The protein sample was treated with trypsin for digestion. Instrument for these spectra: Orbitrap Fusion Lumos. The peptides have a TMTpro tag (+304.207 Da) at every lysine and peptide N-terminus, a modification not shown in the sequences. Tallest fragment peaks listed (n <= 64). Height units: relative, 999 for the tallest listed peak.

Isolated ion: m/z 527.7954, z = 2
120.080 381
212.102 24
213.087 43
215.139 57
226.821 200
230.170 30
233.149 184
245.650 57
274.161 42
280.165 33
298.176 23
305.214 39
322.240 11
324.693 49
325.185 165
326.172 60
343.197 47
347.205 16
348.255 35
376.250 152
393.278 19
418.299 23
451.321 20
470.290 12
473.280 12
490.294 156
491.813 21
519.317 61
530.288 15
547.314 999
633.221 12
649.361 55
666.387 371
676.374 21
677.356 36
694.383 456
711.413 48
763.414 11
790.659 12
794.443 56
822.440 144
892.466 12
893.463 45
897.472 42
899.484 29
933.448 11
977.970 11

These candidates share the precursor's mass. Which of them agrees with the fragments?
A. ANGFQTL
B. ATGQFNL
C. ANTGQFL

The answer is ANGFQTL, option A. The b and y ions that match come to 6 for A, 1 for B and 2 for C.

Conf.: fairly high
Identified fragments: 233.149 y2 | 376.250 b1 | 490.294 b2 | 547.314 b3 | 694.383 b4 | 822.440 b5 | 215.139 y2-H2O | 343.197 y3-H2O | 530.288 b3-NH3 | 676.374 b4-H2O | 677.356 b4-NH3 | 348.255 a1 | 519.317 a3 | 666.387 a4 | 794.443 a5 | 120.080 F immonium | 305.214 cleaved tag